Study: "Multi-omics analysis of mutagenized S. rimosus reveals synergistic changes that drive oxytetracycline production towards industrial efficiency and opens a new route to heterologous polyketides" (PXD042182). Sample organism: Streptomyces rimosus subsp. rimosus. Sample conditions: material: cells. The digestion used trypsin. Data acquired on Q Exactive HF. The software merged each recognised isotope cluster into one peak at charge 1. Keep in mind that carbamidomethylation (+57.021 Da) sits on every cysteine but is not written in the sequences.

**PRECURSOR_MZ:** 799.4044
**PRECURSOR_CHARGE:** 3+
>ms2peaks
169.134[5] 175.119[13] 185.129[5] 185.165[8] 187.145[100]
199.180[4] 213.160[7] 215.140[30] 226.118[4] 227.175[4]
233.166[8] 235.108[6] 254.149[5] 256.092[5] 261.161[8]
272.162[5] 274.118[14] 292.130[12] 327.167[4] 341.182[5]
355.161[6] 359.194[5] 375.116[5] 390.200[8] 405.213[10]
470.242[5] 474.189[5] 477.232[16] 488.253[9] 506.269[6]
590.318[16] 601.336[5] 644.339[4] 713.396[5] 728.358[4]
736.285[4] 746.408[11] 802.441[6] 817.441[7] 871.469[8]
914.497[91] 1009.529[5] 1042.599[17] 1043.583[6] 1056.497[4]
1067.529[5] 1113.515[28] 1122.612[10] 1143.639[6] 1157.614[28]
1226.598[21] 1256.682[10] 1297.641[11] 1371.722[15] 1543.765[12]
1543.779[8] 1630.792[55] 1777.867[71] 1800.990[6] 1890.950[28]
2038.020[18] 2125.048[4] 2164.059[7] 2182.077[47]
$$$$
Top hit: TLGSFLFSGDDVDKPAGVLSGGEK (prob. 99%)
Mods: none; Elemental formula: C106H166N26O37; Calculated mass: 2395.1907 Da; Precursor mass error: +0.3 ppm; Matched intensity: 77%; Bond coverage: 17 of 23; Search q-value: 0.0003; Species: Streptomyces rimosus; Measured neutral mass: 2395.191 Da
Labelled peaks: 185.165 -> internal VL-CO; 187.145 -> a2; 213.160 -> internal VL; 215.140 -> b2; 226.118 -> internal PAG; 233.166 -> internal FL-CO; 235.108 -> internal SF; 254.149 -> b3-H2O; 261.161 -> internal FL; 272.162 -> b3; 274.118 -> internal GSF-H2O; 292.130 -> internal GSF; 341.182 -> b4-H2O; 359.194 -> b4; 375.116 -> internal SGDD; 390.200 -> y4; 405.213 -> internal LGSF; 477.232 -> y5; 488.253 -> b5-H2O; 590.318 -> y6; 601.336 -> b6-H2O; 746.408 -> y8; 817.441 -> y9; 914.497 -> y10; 1042.599 -> y11; 1157.614 -> y12; 1256.682 -> y13; 1371.722 -> y14; 1543.765 -> y16; 1630.792 -> y17; 1777.867 -> y18; 1890.950 -> y19; 2038.020 -> y20; 2125.048 -> y21; 2164.059 -> y22-H2O; 2182.077 -> y22